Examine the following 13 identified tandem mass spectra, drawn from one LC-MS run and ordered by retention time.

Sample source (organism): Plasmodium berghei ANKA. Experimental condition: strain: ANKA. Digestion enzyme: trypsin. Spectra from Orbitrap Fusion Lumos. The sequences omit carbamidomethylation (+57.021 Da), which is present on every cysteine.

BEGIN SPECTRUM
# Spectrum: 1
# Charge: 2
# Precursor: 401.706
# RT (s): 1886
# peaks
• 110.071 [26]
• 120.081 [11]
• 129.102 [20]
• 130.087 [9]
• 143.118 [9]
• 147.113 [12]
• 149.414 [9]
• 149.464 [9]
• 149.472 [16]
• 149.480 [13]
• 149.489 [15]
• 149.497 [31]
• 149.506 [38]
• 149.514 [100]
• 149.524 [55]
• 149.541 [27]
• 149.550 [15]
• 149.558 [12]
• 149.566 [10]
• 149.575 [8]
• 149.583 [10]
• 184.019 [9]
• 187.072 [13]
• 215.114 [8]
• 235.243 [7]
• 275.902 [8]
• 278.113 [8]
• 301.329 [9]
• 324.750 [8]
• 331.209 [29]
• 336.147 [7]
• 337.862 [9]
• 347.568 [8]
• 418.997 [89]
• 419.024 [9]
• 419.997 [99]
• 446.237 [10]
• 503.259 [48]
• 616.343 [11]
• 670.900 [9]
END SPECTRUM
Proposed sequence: ADIGDVGR
How sure: probable
Elemental formula: C32H55N11O13 | Matched intensity: 14%
Fragment annotation: y3 331.21, y4 446.24, y5 503.26, y6 616.34, b2 187.07, y2-NH3 215.11

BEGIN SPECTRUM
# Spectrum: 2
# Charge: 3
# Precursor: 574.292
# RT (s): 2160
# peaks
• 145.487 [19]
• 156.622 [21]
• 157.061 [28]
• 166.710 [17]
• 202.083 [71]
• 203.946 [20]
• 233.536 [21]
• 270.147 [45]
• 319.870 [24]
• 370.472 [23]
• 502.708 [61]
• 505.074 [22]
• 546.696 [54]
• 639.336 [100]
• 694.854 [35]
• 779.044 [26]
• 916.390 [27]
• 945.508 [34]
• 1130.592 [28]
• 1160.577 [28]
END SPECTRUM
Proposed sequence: SNIEFGQNQNLSNKK
How sure: probable
Elemental formula: C72H117N23O26 | Matched intensity: 38%
Fragment annotation: y8 945.51, y10 1130.59, y11++ 639.34, b2 202.08, y12-H2O++ 694.85

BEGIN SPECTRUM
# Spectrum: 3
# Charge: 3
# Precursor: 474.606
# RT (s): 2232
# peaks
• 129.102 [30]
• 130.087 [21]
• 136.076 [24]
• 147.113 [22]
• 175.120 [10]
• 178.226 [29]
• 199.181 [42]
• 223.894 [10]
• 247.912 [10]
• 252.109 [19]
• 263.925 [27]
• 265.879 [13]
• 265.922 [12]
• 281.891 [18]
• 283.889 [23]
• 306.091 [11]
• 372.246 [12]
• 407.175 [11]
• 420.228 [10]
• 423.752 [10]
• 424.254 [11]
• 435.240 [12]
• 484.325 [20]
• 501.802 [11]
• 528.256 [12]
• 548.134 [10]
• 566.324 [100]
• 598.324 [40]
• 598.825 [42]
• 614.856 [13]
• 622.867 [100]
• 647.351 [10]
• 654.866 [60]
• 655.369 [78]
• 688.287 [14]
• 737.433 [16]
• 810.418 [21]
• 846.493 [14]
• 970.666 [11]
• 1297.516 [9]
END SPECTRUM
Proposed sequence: IIERPQHLLM(+15.99)R
How sure: secure
Elemental formula: C62H108N20O16S | Matched intensity: 55%
Fragment annotation: y1 175.12, y3 435.24, y9++ 598.32, y10++ 654.87, b6 737.43, y4-CH4SO 484.33, y7-CH4SO 846.49, y9-CH4SO++ 566.32, y10-CH4SO++ 622.87, a2 199.18, y9++ 13C 598.83, y10++ 13C 655.37

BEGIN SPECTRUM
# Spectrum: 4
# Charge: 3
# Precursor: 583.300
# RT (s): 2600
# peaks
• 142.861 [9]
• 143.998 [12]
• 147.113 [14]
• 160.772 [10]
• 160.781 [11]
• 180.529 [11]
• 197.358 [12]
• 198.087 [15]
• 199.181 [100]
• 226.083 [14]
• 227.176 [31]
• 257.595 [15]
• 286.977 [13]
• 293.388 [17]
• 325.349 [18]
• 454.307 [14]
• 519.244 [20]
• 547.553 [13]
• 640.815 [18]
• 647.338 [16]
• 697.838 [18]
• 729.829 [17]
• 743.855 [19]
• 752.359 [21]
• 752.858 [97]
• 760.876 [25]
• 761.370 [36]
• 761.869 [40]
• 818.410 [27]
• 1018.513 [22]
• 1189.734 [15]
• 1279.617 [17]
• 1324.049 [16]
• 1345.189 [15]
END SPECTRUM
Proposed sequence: ILQNNFEEIKENEK
How sure: probable
Elemental formula: C76H122N20O27 | Matched intensity: 54%
Fragment annotation: y1 147.11, y4 519.24, y5 647.34, y8 1018.51, y10 1279.62, y12++ 761.37, b2 227.18, y12-H2O++ 752.36, y12-NH3++ 752.86, a2 199.18, y12++ 13C 761.87

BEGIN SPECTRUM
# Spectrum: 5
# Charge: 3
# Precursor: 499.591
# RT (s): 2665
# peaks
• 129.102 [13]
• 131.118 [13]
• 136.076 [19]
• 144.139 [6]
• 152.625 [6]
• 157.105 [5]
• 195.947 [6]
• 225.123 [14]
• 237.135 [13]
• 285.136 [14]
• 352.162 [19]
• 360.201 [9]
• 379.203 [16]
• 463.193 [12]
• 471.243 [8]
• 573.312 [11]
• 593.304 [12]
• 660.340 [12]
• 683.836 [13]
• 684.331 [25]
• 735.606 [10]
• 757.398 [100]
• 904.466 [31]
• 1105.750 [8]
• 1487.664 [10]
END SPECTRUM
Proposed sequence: LQDVHFPSNVNAR
How sure: probable
Elemental formula: C65H101N21O20 | Matched intensity: 65%
Fragment annotation: y3 360.20, y5 573.31, y6 660.34, y7 757.40, y7++ 379.20, y8 904.47, b5 593.30, y12-NH3++ 683.84, b2-NH3 225.12, int VH 237.14, int HF 285.14, int DVH 352.16

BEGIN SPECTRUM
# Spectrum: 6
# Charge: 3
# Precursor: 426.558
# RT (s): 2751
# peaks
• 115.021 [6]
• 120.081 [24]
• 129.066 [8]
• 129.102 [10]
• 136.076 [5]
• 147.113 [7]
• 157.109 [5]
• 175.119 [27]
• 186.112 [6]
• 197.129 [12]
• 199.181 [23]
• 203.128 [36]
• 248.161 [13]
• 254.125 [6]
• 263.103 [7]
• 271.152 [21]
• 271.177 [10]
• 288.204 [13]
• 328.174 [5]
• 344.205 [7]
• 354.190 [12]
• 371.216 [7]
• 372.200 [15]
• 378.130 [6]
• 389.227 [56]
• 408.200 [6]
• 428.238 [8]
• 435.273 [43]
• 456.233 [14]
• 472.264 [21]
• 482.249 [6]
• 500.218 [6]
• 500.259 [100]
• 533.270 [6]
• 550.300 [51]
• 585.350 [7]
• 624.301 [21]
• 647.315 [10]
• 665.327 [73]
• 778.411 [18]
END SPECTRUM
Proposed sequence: RNTQIDDFIR
How sure: secure
Elemental formula: C54H88N18O18 | Matched intensity: 65%
Fragment annotation: y1 175.12, y2 288.20, y3 435.27, y4 550.30, y5 665.33, y6 778.41, b2 271.15, b3 372.20, b4 500.26, y1-H2O 157.11, y2-NH3 271.18, y4-NH3 533.27, y5-H2O 647.32, b2-NH3 254.13, b3-H2O 354.19, b4-H2O 482.25, a3 344.21, a4 472.26, int DF 263.10, int DDF 378.13, F immonium 120.08

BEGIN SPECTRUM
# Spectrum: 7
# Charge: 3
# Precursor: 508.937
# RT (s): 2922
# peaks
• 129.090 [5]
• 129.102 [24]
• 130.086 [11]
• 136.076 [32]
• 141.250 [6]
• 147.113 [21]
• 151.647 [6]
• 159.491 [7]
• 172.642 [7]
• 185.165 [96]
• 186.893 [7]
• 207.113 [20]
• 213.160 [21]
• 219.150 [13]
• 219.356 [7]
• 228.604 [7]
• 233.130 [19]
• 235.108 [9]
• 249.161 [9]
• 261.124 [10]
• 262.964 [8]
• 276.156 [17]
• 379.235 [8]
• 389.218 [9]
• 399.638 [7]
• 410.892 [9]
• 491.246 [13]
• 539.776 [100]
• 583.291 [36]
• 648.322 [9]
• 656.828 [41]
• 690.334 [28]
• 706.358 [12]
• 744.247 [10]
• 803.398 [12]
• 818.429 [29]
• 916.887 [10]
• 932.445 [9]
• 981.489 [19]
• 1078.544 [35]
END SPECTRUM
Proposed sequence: LVFSPYKGDEIEK
How sure: secure
Elemental formula: C71H109N15O22 | Matched intensity: 80%
Fragment annotation: y1 147.11, y2 276.16, y6 690.33, y7 818.43, y8 981.49, y8++ 491.25, y9 1078.54, y9++ 539.78, y10++ 583.29, y11++ 656.83, y12++ 706.36, b2 213.16, y1-H2O 129.10, y1-NH3 130.09, a2 185.17, int FS-CO 207.11, int PY-CO 233.13, int FS 235.11, int PY 261.12, int PYK 389.22, Y immonium 136.08

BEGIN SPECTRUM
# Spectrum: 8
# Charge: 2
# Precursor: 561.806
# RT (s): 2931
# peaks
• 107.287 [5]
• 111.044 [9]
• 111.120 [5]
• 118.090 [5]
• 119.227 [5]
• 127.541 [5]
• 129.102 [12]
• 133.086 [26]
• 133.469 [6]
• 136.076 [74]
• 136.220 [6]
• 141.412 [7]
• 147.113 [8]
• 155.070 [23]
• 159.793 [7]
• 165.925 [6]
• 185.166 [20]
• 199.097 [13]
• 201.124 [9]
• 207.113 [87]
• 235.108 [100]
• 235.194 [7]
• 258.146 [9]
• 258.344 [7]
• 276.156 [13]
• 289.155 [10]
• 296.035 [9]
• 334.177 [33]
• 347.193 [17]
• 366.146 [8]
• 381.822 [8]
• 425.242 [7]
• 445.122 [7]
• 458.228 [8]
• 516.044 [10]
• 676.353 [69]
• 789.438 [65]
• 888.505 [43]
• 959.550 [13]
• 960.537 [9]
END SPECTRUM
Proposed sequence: YAVILSEAEK
How sure: secure
Elemental formula: C51H83N11O17 | Matched intensity: 71%
Fragment annotation: y1 147.11, y2 276.16, y3 347.19, y6 676.35, y7 789.44, y8 888.51, y9 959.55, b2 235.11, b3 334.18, y1-H2O 129.10, y2-H2O 258.15, y4-H2O 458.23, a2 207.11, int LS 201.12, Y immonium 136.08

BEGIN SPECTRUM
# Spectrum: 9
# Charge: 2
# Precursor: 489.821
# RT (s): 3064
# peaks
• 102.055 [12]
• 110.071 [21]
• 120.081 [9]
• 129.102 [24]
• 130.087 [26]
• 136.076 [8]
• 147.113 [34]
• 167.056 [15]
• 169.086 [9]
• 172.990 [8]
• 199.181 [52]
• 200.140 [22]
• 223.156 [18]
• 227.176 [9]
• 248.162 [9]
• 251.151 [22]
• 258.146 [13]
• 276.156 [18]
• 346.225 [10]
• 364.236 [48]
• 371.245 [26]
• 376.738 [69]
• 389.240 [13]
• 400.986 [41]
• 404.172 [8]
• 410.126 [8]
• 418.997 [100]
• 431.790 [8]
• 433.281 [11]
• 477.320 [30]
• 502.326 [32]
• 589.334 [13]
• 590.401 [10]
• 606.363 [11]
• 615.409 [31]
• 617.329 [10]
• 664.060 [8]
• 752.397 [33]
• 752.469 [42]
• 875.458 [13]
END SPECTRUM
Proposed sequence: LLHILIEK
How sure: secure
Elemental formula: C47H83N11O11 | Matched intensity: 60%
Fragment annotation: y1 147.11, y2 276.16, y3 389.24, y4 502.33, y5 615.41, y6 752.47, y6++ 376.74, y7++ 433.28, b2 227.18, b3 364.24, b4 477.32, b5 590.40, y1-H2O 129.10, y1-NH3 130.09, y2-H2O 258.15, b3-H2O 346.23, a2 199.18, int LH-CO 223.16, int LH 251.15, E immonium 102.06, H immonium 110.07

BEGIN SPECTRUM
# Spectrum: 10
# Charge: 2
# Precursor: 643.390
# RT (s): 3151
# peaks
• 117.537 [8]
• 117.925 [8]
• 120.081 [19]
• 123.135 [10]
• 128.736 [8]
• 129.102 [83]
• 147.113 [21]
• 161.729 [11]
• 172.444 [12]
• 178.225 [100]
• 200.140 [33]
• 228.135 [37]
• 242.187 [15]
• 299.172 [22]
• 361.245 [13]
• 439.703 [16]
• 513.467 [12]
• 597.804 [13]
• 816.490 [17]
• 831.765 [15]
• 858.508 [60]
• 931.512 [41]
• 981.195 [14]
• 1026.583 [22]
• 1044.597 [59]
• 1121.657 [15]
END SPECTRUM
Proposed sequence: KLIDENVITLK
How sure: secure
Elemental formula: C58H104N14O18 | Matched intensity: 42%
Fragment annotation: y1 147.11, y3 361.25, y7 816.49, y8 931.51, y9 1044.60, b2 242.19, b9 1026.58, y1-H2O 129.10, b10-H2O 1121.66

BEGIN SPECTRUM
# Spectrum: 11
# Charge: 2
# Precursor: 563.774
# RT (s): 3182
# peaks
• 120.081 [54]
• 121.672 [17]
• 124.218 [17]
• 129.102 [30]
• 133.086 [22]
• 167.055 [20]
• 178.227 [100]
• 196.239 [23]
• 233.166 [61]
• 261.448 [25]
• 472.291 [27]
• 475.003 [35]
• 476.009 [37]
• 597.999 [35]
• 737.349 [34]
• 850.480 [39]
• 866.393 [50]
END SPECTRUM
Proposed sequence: LFEFAENEK
How sure: probable
Elemental formula: C52H75N11O17 | Matched intensity: 36%
Fragment annotation: y7 866.39, b6 737.35, y1-H2O 129.10, a2 233.17, F immonium 120.08

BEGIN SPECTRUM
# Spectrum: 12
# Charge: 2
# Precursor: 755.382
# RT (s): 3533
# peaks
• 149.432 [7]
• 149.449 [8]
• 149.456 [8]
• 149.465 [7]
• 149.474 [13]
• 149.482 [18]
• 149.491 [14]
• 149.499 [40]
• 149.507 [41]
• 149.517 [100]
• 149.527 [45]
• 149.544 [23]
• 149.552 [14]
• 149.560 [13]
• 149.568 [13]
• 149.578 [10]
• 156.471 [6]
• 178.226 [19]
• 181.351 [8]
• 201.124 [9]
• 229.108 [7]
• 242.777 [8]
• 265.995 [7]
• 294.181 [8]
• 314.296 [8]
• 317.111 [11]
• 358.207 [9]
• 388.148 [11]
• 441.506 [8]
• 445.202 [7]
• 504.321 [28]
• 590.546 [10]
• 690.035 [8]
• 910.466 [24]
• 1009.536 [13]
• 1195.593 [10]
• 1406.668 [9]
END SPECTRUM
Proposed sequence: ISNDAVENYPLFK
How sure: secure
Elemental formula: C69H104N16O22 | Matched intensity: 15%
Fragment annotation: y2 294.18, y4 504.32, y7 910.47, y8 1009.54, y10 1195.59, b2 201.12

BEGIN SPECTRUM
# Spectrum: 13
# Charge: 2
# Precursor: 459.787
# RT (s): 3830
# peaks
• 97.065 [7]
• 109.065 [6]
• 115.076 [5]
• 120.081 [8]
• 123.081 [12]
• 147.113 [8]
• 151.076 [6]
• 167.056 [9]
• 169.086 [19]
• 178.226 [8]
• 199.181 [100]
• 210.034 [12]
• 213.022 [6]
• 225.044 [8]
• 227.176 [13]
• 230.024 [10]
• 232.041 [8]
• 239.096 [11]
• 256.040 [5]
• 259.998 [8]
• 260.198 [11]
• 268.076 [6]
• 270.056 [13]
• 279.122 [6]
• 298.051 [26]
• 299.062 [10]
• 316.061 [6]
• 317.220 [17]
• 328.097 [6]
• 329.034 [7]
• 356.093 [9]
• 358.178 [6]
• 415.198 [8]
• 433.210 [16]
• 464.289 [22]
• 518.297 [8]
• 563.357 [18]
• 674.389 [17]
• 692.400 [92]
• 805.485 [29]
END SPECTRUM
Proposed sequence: LIEVFGIK
How sure: secure
Elemental formula: C45H75N9O11 | Matched intensity: 58%
Fragment annotation: y1 147.11, y2 260.20, y3 317.22, y4 464.29, y5 563.36, y6 692.40, y7 805.49, b2 227.18, y6-H2O 674.39, a2 199.18, int EVFG 433.21, F immonium 120.08